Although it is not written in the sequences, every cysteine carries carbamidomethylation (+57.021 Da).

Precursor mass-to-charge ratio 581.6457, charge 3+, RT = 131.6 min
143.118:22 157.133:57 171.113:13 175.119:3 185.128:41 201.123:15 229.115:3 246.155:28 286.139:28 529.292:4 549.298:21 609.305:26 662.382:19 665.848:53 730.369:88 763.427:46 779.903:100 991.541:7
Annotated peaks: {"a2": 157.13, "y1": 175.12, "b2": 185.13, "y2": 246.16, "y10++": 529.29, "y11++": 609.31, "y12++": 665.85, "y13++": 730.37, "y14++": 779.90}
Interpretation: ALVELCGGREVLAEAR, highly likely, 90%
Modified residues: only the fixed ones
Error: +0.4 ppm
Matched intensity: 70%
Cleavages seen: 7 of 15
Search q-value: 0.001
Stretches of unproven order: A1-L2, G7-E14

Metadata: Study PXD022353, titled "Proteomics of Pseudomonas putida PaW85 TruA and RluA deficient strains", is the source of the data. Species of origin: Pseudomonas putida KT2440. Recorded for this sample: strain: PaW85 (KT2440 isogenic); material: whole cells; genotype: truA deletion; medium: M9 glucose + casamino acids; time: mid-log phase. Proteins were proteolysed with trypsin. Recorded on LTQ Orbitrap XL.